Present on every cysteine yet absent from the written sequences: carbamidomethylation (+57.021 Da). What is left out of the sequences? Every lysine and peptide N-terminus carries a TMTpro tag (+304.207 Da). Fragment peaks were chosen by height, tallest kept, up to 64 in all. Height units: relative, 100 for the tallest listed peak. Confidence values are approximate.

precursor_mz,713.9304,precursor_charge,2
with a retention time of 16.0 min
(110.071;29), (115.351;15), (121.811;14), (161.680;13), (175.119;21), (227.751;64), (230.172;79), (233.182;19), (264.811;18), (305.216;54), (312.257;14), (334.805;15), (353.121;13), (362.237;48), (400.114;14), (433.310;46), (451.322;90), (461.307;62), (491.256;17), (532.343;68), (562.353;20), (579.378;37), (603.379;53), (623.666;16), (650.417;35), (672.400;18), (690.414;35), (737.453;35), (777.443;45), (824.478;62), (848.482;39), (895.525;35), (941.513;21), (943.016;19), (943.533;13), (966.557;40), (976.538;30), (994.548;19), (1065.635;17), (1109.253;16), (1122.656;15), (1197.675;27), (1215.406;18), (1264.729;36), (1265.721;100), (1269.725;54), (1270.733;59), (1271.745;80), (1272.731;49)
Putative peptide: GVAASSAQK
Assignment confidence: 99%
PTMs: only the fixed ones
Elemental formula: C49[13C]14H109N13[15N]4O19
Calculated mass: 1425.8437 Da
Error: +1.8 ppm
Cleavages seen: 8 of 8
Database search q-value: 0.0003
Protein: ATP-dependent RNA helicase DDX55 (DDX55, Q8NHQ9)
Protein positions: 229-237
Observed mass: 1425.846 Da
Residues the ladder does not order: none
Peaks accounted for: {"whole tag": 305.22, "b1": 362.24, "a2": 433.31, "y1": 451.32, "b2": 461.31, "b3": 532.34, "y2-NH3": 562.35, "y2": 579.38, "b4": 603.38, "y3": 650.42, "b5-H2O": 672.40, "b5": 690.41, "y4": 737.45, "b6": 777.44, "y5": 824.48, "b7": 848.48, "y6": 895.53, "y7": 966.56, "b8": 976.54, "y8": 1065.64}

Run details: Sample origin: Homo sapiens. Conditions of this sample: material: cells. enzyme=trypsin. Ion dissociation was performed by HCD.